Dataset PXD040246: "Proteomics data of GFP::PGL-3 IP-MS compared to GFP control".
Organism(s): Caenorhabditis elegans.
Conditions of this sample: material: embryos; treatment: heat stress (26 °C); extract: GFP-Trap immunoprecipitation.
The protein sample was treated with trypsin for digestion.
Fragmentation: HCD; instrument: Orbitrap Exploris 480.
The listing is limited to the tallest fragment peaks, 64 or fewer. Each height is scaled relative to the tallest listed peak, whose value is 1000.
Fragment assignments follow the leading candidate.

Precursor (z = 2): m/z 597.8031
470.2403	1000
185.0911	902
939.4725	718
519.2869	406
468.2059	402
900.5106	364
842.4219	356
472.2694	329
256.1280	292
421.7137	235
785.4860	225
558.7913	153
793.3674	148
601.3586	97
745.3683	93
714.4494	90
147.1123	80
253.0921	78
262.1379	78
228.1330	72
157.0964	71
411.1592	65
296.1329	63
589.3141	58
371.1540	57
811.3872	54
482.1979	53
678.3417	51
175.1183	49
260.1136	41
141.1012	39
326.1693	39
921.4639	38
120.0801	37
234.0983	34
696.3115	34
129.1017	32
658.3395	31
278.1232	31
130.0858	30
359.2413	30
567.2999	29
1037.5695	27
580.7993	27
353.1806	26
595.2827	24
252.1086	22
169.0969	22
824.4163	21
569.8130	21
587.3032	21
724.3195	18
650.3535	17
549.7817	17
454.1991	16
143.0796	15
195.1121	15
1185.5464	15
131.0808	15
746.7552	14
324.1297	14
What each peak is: [(147.1123, "y1 +K"), (262.1379, "y2 +D"), (472.2694, "y4 +PL"), (587.3032, "y5 +D"), (658.3395, "y6 +A"), (745.3683, "y7 +S"), (842.4219, "y8 +P"), (421.7137, "y8^2"), (939.4725, "y9 +P"), (470.2403, "y9^2"), (185.0911, "b2 +[+42.0106]-AA"), (256.1280, "b3 +A"), (353.1806, "b4 +P"), (129.1017, "y1-H2O"), (130.0858, "y1-NH3"), (824.4163, "y8-H2O"), (921.4639, "y9-H2O"), (157.0964, "a2"), (228.1330, "a3"), (141.1012, "internal-AP-CO"), (143.0796, "internal-AA"), (169.0969, "internal-AP"), (195.1121, "internal-PP"), (326.1693, "internal-DPL"), (371.1540, "internal-PSAD"), (468.2059, "internal-PPSAD")]
Likeliest peptide: [+42.0106]-AAAPPSADPLDK (firm)
Formula: C52H83N13O19; Theoretical neutral mass: 1193.5928 Da; Error: -1.0 ppm; Cleavages seen: 9 of 11; Protein match: Serine/threonine-protein phosphatase 2A catalytic subunit (let-92, G5EGK8); Position in protein: 2-13; Organism: Caenorhabditis elegans; Order taken from the database: A1-A2, P9-L10